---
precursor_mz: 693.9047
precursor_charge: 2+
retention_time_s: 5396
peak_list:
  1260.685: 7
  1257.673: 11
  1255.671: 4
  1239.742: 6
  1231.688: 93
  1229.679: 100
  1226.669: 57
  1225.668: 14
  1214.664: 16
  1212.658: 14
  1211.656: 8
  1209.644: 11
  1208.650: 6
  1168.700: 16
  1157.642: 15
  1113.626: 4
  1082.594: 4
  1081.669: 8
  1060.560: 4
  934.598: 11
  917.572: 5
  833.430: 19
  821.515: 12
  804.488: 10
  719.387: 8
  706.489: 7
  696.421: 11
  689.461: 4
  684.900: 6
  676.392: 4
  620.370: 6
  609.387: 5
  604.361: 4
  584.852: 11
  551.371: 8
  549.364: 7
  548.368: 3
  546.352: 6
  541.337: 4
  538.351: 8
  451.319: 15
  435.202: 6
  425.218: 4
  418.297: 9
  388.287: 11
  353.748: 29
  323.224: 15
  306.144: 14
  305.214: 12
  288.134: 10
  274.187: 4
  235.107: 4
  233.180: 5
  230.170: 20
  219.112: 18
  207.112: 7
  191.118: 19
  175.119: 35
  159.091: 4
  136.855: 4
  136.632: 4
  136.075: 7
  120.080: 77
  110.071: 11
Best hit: FASFIDK[+304.2071]VR
Confidence in the match: high
Modifications: a TMTpro tag on K7; Elemental formula: C59[13C]7H104N14[15N]2O16; Precursor error: -3.1 ppm; Cleavages seen: 8 of 8; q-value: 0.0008
Assigned peaks:
120.080: imm(F)
175.119: y1
191.118: a2
219.112: b2
1168.700: y7
306.144: b3
305.214: cleaved tag
821.515: y4
934.598: y5
584.852: y7(2+)
288.134: b3-H2O
804.488: y4-NH3
1081.669: y6
706.489: y3
1239.742: y8
620.370: y8(2+)
684.900: precursor-H2O(2+)
435.202: b4-H2O
917.572: y5-NH3
689.461: y3-NH3
274.187: y2
1113.626: b7
541.337: y6(2+)

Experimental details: This sample is of Homo sapiens origin. Digestion protease: trypsin. Instrument used: Orbitrap Exploris 480. Fragmentation used: HCD.